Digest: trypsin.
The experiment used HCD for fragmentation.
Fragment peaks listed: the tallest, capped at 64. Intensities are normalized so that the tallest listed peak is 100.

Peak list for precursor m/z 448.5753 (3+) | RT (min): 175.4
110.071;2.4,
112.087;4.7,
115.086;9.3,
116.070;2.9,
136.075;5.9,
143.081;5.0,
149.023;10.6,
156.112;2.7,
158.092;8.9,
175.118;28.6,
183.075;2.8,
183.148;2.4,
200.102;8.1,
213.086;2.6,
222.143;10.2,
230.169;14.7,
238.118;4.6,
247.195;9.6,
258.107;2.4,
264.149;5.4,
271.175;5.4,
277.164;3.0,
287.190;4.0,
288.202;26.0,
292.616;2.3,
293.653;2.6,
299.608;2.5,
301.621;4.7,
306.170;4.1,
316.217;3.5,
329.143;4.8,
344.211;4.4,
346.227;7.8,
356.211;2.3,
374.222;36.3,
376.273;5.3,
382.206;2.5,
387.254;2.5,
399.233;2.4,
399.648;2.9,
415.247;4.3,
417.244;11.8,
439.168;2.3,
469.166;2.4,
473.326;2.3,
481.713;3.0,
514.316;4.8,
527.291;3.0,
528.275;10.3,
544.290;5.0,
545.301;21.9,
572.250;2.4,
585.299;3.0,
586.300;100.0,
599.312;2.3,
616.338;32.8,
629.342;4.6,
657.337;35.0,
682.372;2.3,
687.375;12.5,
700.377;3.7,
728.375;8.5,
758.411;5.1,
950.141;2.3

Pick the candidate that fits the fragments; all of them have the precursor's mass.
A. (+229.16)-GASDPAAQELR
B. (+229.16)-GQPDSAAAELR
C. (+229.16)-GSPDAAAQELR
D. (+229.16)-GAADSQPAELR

Option C: (+229.16)-GSPDAAAQELR. b and y ions that find a matching peak: 9 for A, 5 for B, 12 for C and 5 for D.

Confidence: confident, 99%
Labelled peaks: y1 at 175.118, y2 at 288.202, y3 at 417.244, y4 at 545.301, y5 at 616.338, y6 at 687.375, y7 at 758.411, b1 at 287.190, b2 at 374.222, b4 at 586.300, b5 at 657.337, b6 at 728.375, y1-17 at 158.092, y2-17 at 271.175, y3-18 at 399.233, y4-18 at 527.291, y4-17 at 528.275, y4-18(2+) at 264.149, y5-17 at 599.312, b2-18 at 356.211, a2 at 346.227, a5 at 629.342, a6 at 700.377, internal AA-28 at 115.086, internal AA at 143.081, internal AQ at 200.102, internal PD at 213.086, internal QE at 258.107, internal AQE at 329.143, Imm-R-17 at 112.087, cleaved tag at 230.169